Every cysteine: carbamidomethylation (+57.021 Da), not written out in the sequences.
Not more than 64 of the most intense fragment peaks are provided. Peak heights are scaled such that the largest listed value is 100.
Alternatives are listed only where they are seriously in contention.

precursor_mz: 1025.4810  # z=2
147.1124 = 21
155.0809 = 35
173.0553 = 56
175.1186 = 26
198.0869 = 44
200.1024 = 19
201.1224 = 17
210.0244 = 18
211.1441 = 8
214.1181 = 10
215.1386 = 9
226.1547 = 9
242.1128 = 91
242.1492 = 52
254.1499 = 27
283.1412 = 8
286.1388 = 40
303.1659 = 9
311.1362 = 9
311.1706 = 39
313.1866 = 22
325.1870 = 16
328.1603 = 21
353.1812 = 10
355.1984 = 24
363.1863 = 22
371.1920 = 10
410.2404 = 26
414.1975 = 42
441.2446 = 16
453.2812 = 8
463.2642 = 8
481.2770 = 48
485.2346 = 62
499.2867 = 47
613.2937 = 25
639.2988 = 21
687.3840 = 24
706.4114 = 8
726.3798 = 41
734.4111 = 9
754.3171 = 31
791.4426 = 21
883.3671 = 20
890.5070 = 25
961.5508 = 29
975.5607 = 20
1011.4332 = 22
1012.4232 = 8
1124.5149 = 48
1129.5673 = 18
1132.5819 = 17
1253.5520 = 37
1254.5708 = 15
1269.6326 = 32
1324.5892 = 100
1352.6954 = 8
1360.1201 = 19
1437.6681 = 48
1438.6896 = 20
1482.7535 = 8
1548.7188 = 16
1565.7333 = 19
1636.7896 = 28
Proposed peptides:
* [Carbamyl]-ELQAQIAELQEDFESEK [99%]
Modified residues: carbamylation on the N-terminus; Formula: C87H136N22O35; Theoretical neutral mass: 2048.9538 Da; Bonds covered: 14 of 16; Organism: Homo sapiens; Order not shown by the fragments: F13-E14, S15-E16
Explained peaks:
* 147.1124 = y1
* 363.1863 = y3
* 639.2988 = y5
* 754.3171 = y6
* 883.3671 = y7
* 1011.4332 = y8
* 1124.5149 = y9
* 1253.5520 = y10
* 1324.5892 = y11
* 1437.6681 = y12
* 1565.7333 = y13
* 173.0553 = b1
* 286.1388 = b2
* 414.1975 = b3
* 485.2346 = b4
* 613.2937 = b5
* 726.3798 = b6
* 1548.7188 = y13-NH3
* 200.1024 = internal QA
* 242.1492 = internal LQ
* 313.1866 = internal LQA
* 328.1603 = internal QAQ
* 353.1812 = internal ELQ-H2O
* 371.1920 = internal ELQ
* 441.2446 = internal LQAQ

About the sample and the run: The sample was taken from Homo sapiens. The enzyme used for digestion was trypsin. Frag. method: HCD.